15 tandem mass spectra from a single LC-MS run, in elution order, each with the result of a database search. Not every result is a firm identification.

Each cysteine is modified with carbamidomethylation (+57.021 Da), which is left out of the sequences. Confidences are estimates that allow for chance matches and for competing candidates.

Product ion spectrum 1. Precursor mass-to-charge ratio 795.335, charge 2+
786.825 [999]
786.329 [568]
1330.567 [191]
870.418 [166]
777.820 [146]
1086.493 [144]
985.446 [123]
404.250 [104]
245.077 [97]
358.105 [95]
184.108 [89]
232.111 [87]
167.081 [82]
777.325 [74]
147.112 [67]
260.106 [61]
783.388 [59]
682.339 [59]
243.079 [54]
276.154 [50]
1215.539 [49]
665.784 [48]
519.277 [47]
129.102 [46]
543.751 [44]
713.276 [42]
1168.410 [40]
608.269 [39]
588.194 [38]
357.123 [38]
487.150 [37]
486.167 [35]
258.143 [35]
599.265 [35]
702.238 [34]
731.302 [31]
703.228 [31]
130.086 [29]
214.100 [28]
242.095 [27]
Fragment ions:
147.112	y1
276.154	y2
404.250	y3
519.277	y4
682.339	y5
783.388	y6
870.418	y7
985.446	y8
1086.493	y9
543.751	y9++
1215.539	y10
608.269	y10++
1330.567	y11
665.784	y11++
731.302	y12++
260.106	b2
129.102	y1-H2O
130.086	y1-NH3
258.143	y2-H2O
599.265	y10-H2O++
242.095	b2-H2O
243.079	b2-NH3
357.123	b3-H2O
358.105	b3-NH3
486.167	b4-H2O
487.150	b4-NH3
588.194	b5-NH3
702.238	b6-H2O
703.228	b6-NH3
1168.410	b10-H2O
713.276	b12-H2O++
232.111	a2
786.329	precursor-H2O++
786.825	precursor-NH3++
245.077	int(DE)
Sequence: QMDETDSTYDKEK (confidence 0.99)
Calculated mass: 1588.6563 Da; Precursor neutral mass: 1588.655 Da

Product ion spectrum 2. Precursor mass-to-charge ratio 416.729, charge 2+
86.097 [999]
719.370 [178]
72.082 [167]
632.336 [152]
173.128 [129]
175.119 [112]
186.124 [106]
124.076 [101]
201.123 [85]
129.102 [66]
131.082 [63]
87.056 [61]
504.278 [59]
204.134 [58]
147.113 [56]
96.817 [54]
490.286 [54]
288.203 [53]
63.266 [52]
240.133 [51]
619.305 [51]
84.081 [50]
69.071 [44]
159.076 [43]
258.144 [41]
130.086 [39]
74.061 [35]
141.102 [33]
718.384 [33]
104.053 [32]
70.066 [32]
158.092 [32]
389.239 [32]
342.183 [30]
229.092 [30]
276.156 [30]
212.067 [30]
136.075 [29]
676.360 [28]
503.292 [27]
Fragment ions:
175.119	y1
288.203	y2
504.278	y4
632.336	y6
719.370	y7
201.123	b2
258.144	b3
158.092	y1-NH3
240.133	b3-H2O
173.128	a2
131.082	int(AS-CO)
159.076	int(AS)
86.097	immonium L/I
Sequence: ISGASELR (confidence 0.99)
Calculated mass: 831.4450 Da; Precursor neutral mass: 831.443 Da

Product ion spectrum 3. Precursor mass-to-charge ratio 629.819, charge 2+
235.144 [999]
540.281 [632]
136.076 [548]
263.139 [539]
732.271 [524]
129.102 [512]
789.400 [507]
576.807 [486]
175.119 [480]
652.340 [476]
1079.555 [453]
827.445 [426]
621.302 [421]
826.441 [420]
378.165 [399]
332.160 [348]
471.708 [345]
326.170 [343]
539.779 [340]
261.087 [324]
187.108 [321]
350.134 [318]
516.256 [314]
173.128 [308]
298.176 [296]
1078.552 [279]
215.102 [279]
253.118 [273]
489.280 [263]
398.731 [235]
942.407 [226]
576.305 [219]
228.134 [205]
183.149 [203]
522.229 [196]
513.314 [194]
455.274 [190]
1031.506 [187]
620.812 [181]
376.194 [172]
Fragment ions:
175.119	y1
376.194	y3
489.280	y4
652.340	y5
789.400	y6
1031.506	y9
516.256	y9++
228.134	b3
620.812	precursor-H2O++
621.302	precursor-NH3++
136.076	immonium Y
Sequence: GGLGNAHYLSNR (confidence 0.99)
Calculated mass: 1257.6214 Da; Precursor neutral mass: 1257.623 Da

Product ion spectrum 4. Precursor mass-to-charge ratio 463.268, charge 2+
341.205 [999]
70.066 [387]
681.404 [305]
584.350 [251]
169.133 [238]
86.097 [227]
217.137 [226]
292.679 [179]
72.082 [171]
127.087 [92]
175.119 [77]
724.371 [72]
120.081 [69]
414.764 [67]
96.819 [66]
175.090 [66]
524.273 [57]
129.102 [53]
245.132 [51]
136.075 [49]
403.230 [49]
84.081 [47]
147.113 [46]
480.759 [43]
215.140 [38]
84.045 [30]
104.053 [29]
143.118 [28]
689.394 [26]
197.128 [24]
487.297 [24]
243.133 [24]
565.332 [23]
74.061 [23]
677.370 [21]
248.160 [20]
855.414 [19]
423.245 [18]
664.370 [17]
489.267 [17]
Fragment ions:
175.119	y1
487.297	y4
584.350	y5
292.679	y5++
681.404	y6
341.205	y6++
245.132	b2
217.137	a2
70.066	immonium P
84.045	immonium Q-NH3
86.097	immonium L/I
104.053	immonium M
Sequence: LMPPAQLR (confidence 0.98)
Calculated mass: 924.5215 Da; Precursor neutral mass: 924.521 Da

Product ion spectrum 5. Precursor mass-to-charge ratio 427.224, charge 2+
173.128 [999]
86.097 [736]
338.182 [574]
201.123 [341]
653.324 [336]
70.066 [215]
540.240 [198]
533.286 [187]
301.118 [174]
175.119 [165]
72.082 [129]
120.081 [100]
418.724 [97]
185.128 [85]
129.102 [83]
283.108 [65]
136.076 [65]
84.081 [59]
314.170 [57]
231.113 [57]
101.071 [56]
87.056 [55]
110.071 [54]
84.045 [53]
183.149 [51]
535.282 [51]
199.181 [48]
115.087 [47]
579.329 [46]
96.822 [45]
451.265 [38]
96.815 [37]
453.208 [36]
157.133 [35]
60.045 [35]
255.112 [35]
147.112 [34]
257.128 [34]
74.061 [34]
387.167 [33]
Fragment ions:
175.119	y1
338.182	y2
453.208	y3
540.240	y4
653.324	y5
201.123	b2
60.045	a1
173.128	a2
86.097	immonium L/I
136.076	immonium Y
Sequence: SLLSDYR (confidence 0.99)
Calculated mass: 852.4341 Da; Precursor neutral mass: 852.433 Da

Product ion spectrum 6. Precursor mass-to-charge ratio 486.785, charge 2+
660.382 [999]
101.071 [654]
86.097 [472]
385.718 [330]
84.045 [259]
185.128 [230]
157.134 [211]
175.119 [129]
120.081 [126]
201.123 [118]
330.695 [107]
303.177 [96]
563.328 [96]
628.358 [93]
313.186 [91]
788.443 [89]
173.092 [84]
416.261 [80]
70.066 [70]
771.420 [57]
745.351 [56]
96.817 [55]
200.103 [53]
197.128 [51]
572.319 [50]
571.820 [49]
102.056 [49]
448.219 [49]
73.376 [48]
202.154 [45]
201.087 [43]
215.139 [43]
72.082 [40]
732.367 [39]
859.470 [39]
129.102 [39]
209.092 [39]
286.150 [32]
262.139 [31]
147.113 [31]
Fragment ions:
175.119	y1
303.177	y2
416.261	y3
563.328	y4
660.382	y5
330.695	y5++
788.443	y6
859.470	y7
185.128	b2
313.186	b3
286.150	y2-NH3
771.420	y6-NH3
157.134	a2
200.103	int(AQ)
70.066	immonium P
84.045	immonium Q-NH3
86.097	immonium L/I
101.071	immonium Q
120.081	immonium F
Sequence: LAQPFLQR (confidence 0.99)
Calculated mass: 971.5553 Da; Precursor neutral mass: 971.555 Da

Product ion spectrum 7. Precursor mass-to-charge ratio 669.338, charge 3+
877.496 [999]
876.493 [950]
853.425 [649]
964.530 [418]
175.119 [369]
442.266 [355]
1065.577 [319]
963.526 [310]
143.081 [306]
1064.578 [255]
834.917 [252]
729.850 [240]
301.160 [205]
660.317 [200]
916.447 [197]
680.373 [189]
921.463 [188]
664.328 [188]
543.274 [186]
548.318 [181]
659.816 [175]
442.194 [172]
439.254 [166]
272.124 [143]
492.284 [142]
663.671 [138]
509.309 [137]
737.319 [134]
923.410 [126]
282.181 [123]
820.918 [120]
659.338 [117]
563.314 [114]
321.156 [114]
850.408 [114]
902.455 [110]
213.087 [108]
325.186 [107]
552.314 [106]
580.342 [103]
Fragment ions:
175.119	y1
548.318	y4
921.463	y8
853.425	y15++
301.160	b3
543.274	b10++
664.328	b13++
729.850	b14++
834.917	b16++
916.447	b17++
321.156	y2-NH3
Sequence: SGRPTRPGFEGGQMPLYR (confidence 0.90)
Calculated mass: 2004.9952 Da; Precursor neutral mass: 2004.992 Da

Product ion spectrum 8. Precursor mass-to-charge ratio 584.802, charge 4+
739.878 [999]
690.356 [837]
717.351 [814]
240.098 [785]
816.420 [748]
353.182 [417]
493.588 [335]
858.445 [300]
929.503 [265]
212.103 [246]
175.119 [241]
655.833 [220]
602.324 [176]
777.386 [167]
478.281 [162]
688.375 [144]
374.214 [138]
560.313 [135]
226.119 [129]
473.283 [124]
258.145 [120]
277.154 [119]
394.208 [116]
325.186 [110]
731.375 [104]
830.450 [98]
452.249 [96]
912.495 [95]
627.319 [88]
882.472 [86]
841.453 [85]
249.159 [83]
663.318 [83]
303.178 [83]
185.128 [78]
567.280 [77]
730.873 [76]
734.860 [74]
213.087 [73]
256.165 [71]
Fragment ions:
175.119	y1
627.319	y10++
655.833	y11++
739.878	y13++
493.588	y13+++
478.281	b4
690.356	b6
394.208	b7++
858.445	b8
730.873	y13-H2O++
830.450	a8
226.119	int(PAG)
731.375	y13-H2O++ 13C
Sequence: (pyro)-QRPLPDPAPAGPIHSPEDFRR (confidence 0.90)
Calculated mass: 2335.1822 Da; Precursor neutral mass: 2335.179 Da

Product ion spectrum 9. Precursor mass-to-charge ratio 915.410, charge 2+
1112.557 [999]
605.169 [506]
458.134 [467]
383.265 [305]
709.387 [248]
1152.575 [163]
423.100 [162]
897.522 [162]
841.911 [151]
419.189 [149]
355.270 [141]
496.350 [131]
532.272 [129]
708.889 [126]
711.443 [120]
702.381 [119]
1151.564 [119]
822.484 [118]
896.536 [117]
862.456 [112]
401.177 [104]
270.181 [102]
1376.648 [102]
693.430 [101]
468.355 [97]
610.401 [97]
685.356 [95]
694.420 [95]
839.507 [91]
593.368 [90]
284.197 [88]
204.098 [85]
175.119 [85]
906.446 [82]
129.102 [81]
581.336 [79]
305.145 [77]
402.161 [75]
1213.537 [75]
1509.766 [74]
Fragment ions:
1112.557	y11
458.134	b4
605.169	b5
129.102	y1-H2O
685.356	y6-H2O
423.100	int(CDM(ox))
Sequence: (pyro)-QACDM(ox)IPGGPTENLEAK (confidence 0.60)
Precursor neutral mass: 1828.805 Da

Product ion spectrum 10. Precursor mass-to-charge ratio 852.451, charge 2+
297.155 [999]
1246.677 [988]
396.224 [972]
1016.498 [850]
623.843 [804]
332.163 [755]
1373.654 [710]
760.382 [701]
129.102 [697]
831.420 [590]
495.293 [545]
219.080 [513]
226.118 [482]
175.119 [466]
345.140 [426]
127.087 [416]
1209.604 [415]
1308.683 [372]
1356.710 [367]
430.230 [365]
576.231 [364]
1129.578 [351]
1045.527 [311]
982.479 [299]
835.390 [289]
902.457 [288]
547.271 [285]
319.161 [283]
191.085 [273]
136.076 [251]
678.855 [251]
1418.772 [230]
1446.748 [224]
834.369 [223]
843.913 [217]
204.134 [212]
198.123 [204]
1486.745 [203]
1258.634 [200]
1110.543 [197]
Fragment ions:
175.119	y1
1246.677	y11
623.843	y11++
345.140	b4
1258.634	b12
136.076	immonium Y
Sequence: ASEGIPDLSYKPSLAR (confidence 0.90)
Calculated mass: 1702.8890 Da; Precursor neutral mass: 1702.887 Da

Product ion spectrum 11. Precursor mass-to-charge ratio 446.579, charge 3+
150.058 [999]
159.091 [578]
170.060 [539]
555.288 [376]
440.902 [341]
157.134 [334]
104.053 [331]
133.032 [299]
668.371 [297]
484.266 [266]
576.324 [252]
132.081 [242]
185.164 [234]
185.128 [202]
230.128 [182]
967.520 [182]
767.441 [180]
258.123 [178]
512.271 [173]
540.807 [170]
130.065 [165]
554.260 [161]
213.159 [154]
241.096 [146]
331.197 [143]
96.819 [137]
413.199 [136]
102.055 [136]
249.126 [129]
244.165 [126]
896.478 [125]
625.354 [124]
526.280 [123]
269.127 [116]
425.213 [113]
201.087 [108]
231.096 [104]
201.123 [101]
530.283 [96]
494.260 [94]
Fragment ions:
244.165	y2
331.197	y3
555.288	y5
668.371	y6
767.441	y7
896.478	y8
967.520	y9
484.266	y9++
540.807	y10++
576.324	y11++
258.123	b2
230.128	a2
440.902	precursor-NH3+++
425.213	int(LSHS)
102.055	immonium E
159.091	immonium W
Sequence: WAIAEVLSHSPK (confidence 0.99)
Calculated mass: 1336.7139 Da; Precursor neutral mass: 1336.715 Da

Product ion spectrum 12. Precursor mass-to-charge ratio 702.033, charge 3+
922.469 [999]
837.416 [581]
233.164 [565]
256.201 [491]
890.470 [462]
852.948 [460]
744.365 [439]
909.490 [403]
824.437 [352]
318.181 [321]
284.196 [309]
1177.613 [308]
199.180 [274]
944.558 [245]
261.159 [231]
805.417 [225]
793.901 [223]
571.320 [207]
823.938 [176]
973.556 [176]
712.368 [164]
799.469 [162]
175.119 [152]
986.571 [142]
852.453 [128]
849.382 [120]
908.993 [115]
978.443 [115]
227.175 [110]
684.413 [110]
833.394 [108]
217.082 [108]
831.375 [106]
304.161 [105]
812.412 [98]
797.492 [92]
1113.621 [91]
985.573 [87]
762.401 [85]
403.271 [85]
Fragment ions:
175.119	y1
304.161	y2
833.394	y6
744.365	y12++
793.901	y13++
837.416	y14++
922.469	y16++
261.159	b2
318.181	b3
712.368	y12-CH4SO++
805.417	y14-CH4SO++
890.470	y16-CH4SO++
233.164	a2
284.196	int(LGL)
Sequence: FLGLSVGLIQQDM(ox)RPEER (confidence 0.90)
Calculated mass: 2103.0783 Da; Precursor neutral mass: 2103.077 Da

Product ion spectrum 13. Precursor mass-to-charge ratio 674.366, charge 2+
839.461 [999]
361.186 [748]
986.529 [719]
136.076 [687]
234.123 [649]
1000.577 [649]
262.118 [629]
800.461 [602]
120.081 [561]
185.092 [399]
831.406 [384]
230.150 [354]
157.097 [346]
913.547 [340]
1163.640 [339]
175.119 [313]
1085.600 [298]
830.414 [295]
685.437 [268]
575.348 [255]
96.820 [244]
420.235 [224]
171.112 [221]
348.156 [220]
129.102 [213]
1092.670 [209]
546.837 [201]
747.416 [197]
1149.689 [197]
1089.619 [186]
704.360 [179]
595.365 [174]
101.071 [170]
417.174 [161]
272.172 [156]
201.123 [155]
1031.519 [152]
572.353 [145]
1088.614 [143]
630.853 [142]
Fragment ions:
175.119	y1
572.353	y5
685.437	y6
800.461	y7
913.547	y8
1000.577	y9
1163.640	y10
630.853	y11++
185.092	b2
348.156	b3
417.174	b4-H2O
157.097	a2
136.076	immonium Y
Sequence: SPYSIDLNLLGR (confidence 0.99)
Calculated mass: 1346.7194 Da; Precursor neutral mass: 1346.717 Da

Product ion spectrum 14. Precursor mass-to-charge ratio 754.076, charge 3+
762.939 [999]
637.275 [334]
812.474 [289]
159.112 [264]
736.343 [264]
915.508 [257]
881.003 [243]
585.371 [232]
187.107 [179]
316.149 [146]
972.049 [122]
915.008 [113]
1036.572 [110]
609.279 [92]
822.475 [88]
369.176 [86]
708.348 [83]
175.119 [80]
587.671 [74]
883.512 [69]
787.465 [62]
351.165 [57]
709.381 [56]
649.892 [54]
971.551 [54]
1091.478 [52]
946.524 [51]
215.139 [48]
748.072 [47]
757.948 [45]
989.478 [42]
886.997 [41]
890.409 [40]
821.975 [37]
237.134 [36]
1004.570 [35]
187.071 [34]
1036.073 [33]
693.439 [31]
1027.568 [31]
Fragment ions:
175.119	y1
787.465	y7
585.371	y10++
649.892	y11++
762.939	y13++
812.474	y14++
881.003	y15++
946.524	y16++
369.176	b4
637.275	b6
736.343	b7
1091.478	b10
351.165	b4-H2O
609.279	a6
708.348	a7
748.072	precursor-H2O+++
215.139	int(TL)
237.134	int(HV)
Sequence: (pyro)-QGLSMHVPEELRLPTLTTVR (confidence 0.90)
Calculated mass: 2259.2045 Da; Precursor neutral mass: 2259.206 Da

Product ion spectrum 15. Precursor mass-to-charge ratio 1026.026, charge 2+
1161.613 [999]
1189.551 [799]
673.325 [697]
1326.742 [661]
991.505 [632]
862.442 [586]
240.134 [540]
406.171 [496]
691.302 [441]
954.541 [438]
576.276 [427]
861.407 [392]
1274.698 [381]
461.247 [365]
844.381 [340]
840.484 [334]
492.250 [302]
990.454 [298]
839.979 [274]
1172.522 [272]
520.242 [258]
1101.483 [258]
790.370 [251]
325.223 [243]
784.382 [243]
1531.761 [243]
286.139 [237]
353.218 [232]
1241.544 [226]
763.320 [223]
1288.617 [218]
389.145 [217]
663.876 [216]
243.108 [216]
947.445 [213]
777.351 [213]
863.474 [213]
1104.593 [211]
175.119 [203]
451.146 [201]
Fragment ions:
991.505	y9
1104.593	y10
1161.613	y11
1274.698	y12
777.351	b6
Sequence: LWGYEQLGIEPDAFTLAK (confidence 0.60)
Precursor neutral mass: 2050.037 Da

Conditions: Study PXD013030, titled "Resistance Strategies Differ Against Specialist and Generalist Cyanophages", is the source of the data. Recorded for this sample: organism: Synechococcus; treatment: uninfected. The digesting enzyme was trypsin. Instrument used: Q Exactive. Fragmentation used: HCD.